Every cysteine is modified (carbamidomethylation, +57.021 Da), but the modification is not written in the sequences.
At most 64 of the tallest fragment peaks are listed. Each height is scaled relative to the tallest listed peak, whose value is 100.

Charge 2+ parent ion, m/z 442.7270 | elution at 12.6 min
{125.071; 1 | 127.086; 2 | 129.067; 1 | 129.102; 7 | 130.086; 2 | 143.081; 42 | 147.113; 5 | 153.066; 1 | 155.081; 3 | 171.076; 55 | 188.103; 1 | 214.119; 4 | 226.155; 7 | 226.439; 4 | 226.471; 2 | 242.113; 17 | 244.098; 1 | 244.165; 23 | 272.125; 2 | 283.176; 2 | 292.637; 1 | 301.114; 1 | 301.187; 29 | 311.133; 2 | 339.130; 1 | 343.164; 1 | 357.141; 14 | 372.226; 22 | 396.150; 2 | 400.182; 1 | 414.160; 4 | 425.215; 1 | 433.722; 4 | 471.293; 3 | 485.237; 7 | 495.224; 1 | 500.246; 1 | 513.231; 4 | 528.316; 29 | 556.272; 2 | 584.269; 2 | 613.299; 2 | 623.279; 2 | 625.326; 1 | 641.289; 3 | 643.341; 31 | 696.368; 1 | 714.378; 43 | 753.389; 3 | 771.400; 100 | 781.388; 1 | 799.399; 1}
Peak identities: y_1 +K (147.113); y_2 +P (244.165); y_3 +Q (372.226); y_6 +SPS (643.341); b_2 +[+43.0058]-TP (242.113); b_5 +SPS (513.231); b_6 +Q (641.289); y_1-H2O (129.102); y_1-NH3 (130.086); y_2-H2O (226.155); y_6-H2O (625.326); b_3-H2O (311.133); b_5-H2O (495.224); b_6-H2O (623.279); a_2 (214.119); a_5 (485.237); precursor-H2O²⁺ (433.722); SPS internal (272.125); SPSQ internal (400.182)
First choice: [+43.0058]-TPSPSQPK
Match confidence: high, 85%
Alternatives: none
Mods: carbamylation on the N-terminus; Chemical formula: C37H61N11O14; Calculated mass: 883.4399 Da; Error: -0.6 ppm; Share of listed intensity explained: 29%; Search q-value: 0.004; Organism: Homo sapiens; Order not shown by the fragments: T1-P2, S3-S5

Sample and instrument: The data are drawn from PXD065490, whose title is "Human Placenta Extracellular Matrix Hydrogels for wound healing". Sample origin: Homo sapiens. The sample: material: decellularized placental extracellular matrix. The enzyme used for digestion was trypsin. What were the spectra measured on? Orbitrap Exploris 480.